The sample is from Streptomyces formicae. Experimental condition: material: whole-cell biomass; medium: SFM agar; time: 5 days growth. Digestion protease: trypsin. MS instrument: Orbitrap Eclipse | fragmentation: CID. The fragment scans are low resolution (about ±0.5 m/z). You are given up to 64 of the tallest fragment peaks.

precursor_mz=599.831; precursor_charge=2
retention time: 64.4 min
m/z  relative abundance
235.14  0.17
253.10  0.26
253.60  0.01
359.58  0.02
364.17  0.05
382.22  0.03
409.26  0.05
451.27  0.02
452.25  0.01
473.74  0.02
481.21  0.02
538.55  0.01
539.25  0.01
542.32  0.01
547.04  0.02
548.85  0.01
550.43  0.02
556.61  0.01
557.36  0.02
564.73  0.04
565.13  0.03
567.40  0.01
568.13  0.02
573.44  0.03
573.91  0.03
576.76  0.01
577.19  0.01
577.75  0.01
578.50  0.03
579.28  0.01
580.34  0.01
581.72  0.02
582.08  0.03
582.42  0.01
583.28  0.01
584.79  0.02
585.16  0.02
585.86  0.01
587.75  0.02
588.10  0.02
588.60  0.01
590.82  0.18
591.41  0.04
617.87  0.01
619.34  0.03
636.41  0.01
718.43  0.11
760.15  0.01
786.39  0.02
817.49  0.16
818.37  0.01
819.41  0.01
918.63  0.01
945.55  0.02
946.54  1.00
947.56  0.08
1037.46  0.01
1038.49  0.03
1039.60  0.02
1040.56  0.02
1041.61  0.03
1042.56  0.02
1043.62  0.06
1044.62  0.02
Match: [+304.2071]-GAWVVEPH 0.95
Modified residues: a TMTpro tag on the N-terminus
Chemical formula: C50[13C]7H84N12[15N]2O14
Bond coverage: 5 of 7
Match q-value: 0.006
From protein: N-acetylglucosamine-6-phosphate deacetylase (KY5_3681, A0A291QAH9)
Protein positions: 372-379
Species: Streptomyces formicae
Precursor neutral mass: 1197.647 Da
Residues whose order the peaks leave open: G1-W3
What each peak is: y2-H2O at 235.14, y2 at 253.10, y3-H2O at 364.17, y3 at 382.22, p-H2O++ at 590.82, a3 at 591.41, b3 at 619.34, b4 at 718.43, b5 at 817.49, b5 iso1 at 818.37, b6 at 946.54, b6 iso1 at 947.56, b7 at 1043.62, b7 iso1 at 1044.62